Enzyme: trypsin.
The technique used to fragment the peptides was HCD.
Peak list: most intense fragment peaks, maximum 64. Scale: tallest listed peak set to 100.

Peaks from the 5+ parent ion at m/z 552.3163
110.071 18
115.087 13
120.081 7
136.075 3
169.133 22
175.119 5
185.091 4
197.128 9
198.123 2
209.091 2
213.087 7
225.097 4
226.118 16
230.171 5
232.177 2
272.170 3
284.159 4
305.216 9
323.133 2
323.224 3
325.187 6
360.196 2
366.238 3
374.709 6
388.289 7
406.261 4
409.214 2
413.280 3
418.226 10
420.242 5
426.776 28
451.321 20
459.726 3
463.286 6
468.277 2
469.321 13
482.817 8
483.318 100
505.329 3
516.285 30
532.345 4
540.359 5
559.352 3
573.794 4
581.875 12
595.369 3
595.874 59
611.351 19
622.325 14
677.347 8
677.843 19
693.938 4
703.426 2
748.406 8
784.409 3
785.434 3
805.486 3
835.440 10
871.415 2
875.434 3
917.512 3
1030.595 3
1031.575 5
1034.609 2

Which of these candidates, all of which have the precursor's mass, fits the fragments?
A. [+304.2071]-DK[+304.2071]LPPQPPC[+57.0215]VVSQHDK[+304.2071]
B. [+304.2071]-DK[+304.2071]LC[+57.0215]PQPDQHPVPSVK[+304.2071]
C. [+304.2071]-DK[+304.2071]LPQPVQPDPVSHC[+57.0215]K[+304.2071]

Answer: C, [+304.2071]-DK[+304.2071]LPQPVQPDPVSHC[+57.0215]K[+304.2071]. The b and y ion matches total 4 for A, 4 for B and 15 for C.

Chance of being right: 99%
Fragment annotation: 451.321: y1; 611.351: y2; 748.406: y3; 374.709: y3²⁺; 835.440: y4; 418.226: y4²⁺; 516.285: y6²⁺; 573.794: y7²⁺; 622.325: y8²⁺; 784.409: y11²⁺; 420.242: b1; 426.776: b2²⁺; 483.318: b3²⁺; 595.874: b5²⁺; 693.938: b7²⁺; 677.347: y9-H2O²⁺; 677.843: y9-NH3²⁺; 169.133: internal-PV-CO; 185.091: internal-PD-CO; 197.128: internal-PV; 198.123: internal-PQ-CO; 213.087: internal-PD; 225.097: internal-SH; 226.118: internal-PQ; 284.159: internal-PVS; 325.187: internal-QPV; 110.071: immonium H; 305.216: whole tag